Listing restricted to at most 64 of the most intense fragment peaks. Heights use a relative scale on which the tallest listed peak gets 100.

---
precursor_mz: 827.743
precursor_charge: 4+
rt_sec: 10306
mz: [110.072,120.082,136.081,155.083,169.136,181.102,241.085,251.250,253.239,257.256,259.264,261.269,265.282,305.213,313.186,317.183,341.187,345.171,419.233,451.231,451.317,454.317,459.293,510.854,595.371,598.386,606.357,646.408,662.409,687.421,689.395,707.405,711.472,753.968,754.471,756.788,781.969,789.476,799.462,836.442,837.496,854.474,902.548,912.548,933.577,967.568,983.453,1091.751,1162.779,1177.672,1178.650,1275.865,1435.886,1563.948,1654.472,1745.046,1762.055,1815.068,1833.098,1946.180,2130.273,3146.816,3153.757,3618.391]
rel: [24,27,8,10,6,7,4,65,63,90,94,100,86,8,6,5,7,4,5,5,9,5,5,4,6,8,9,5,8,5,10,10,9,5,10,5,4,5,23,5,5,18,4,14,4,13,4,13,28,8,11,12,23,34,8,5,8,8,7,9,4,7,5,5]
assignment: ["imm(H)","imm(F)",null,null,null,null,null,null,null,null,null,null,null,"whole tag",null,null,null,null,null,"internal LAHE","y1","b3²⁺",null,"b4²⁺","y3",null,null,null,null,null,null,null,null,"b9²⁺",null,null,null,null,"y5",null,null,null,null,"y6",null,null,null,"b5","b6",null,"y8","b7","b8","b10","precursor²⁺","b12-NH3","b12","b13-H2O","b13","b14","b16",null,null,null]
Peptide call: [TMTpro]-K[TMTpro]GLIAAIC[Carbamidomethyl]AGPTALLAHEIGFGSK[TMTpro]
Certainty: 0.99
PTMs: a TMTpro tag on the N-terminus, a TMTpro tag on K1, carbamidomethylation on C8 and a TMTpro tag on K24
Theoretical neutral mass: 3306.9308 Da
Share of listed intensity explained: 29%
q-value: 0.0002
Protein match: protein deglycase (Park7, G3IEU2)
Observed mass: 3306.943 Da

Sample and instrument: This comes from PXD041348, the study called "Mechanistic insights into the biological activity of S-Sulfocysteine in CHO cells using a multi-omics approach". The sample derives from Cricetulus griseus. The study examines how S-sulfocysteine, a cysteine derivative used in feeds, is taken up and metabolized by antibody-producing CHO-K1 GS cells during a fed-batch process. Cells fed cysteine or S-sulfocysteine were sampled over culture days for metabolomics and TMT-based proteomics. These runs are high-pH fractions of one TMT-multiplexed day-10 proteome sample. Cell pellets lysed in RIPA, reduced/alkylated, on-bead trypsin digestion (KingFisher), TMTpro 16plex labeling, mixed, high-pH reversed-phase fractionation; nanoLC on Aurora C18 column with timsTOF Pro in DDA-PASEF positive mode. Experimental condition: run type: fraction series; strain: CHO-K1 GS; material: cells; extract: tryptic peptides, high pH reversed-phase fraction; fraction: fraction 4. Cleaved with trypsin. The peptides were measured on timsTOF Pro.